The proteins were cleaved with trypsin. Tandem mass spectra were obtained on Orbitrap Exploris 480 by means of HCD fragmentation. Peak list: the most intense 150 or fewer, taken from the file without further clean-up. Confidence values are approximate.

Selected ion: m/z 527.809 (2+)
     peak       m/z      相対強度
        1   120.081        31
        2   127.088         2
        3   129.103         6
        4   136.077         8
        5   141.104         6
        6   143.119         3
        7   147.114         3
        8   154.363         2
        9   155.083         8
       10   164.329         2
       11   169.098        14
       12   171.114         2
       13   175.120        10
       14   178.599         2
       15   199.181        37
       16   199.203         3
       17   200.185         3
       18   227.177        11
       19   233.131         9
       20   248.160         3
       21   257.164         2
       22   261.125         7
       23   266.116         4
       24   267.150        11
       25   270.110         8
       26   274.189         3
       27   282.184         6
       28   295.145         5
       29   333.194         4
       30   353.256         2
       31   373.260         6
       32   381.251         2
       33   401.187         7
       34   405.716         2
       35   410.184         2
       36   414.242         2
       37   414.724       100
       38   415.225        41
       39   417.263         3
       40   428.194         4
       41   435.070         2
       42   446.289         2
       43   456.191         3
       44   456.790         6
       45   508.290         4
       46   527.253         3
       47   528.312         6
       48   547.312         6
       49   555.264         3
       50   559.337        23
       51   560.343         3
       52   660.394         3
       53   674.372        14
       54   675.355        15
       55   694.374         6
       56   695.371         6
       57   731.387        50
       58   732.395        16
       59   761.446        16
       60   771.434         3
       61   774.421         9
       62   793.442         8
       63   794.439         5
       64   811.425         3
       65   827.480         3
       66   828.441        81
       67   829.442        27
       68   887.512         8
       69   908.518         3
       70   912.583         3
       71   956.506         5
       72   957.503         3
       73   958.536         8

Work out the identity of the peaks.
175.120 → y(1) +R
274.189 → y(2) +V
373.260 → y(3) +V
559.337 → y(4) +W
674.372 → y(5) +D
731.387 → y(6) +G
828.441 → y(7) +P
414.724 → y(7)^2
227.177 → b(2) +LL
381.251 → b(4) +PG
257.164 → y(2)-NH3
405.716 → y(7)-H2O^2
199.181 → a(2)
353.256 → a(4)
127.088 → int. PG-CO
155.083 → int. PG
270.110 → int. PGD
401.187 → int. DWV
456.191 → int. PGDW
200.185 → a(2) iso1
415.225 → y(7)^2 iso1
560.343 → y(4) iso1
732.395 → y(6) iso1
829.442 → y(7) iso1

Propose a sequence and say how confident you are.
LLPGDWVVR
Match confidence: 0.99
Likely interfering peptide: FFTLAEVTK, 2+, precursor 528.30. Ions: y(1) 147.114, y(2) 248.160, b(2) 295.145, y(5) 547.312, y(6) 660.394, y(7) 761.446, y(8) 908.518